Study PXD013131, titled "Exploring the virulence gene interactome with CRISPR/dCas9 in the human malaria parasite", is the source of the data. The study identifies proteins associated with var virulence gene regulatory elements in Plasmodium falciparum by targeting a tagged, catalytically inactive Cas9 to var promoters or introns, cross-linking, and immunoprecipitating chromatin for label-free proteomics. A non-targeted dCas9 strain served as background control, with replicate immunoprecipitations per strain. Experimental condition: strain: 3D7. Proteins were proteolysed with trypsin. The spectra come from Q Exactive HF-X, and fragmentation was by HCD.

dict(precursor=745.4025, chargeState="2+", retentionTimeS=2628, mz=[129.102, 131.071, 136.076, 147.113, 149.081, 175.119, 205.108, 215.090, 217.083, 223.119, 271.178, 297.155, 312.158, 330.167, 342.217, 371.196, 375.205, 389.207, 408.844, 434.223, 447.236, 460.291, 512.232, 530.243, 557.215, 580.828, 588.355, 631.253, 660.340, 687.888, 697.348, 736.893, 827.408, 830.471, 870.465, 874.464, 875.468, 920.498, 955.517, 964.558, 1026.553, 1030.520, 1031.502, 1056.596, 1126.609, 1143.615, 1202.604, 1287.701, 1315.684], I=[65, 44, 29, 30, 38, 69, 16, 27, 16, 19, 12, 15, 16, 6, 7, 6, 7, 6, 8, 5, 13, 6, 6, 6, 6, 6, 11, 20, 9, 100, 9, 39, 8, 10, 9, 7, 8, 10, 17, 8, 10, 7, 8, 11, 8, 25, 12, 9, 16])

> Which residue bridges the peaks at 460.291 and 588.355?
Gap: 128.064 | Match: glutamine (Q) | Residue mass: 128.059

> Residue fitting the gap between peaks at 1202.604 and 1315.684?
Measured gap 113.080 versus residue mass 113.084: a match to leucine or isoleucine (L/I).

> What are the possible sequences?
DTLSSREIQTAIR, probability 0.99

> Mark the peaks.
y1+: 175.119
y4+: 460.291
y5+: 588.355
y7+: 830.471
y10++: 580.828
y12++: 687.888
b2+: 217.083
b3+: 330.167
b6+: 660.340
b9+: 1030.520
b11+: 1202.604
b12+: 1315.684
y2-NH3+: 271.178
y3-NH3+: 342.217
y9-NH3+: 1056.596
y10-NH3+: 1143.615
b3-H2O+: 312.158
a12+: 1287.701
precursor-NH3++: 736.893
internal EIQ: 371.196
internal TLSS: 389.207

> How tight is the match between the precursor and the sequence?
Since the calculated m/z is 745.4021, the error works out to +0.6 ppm.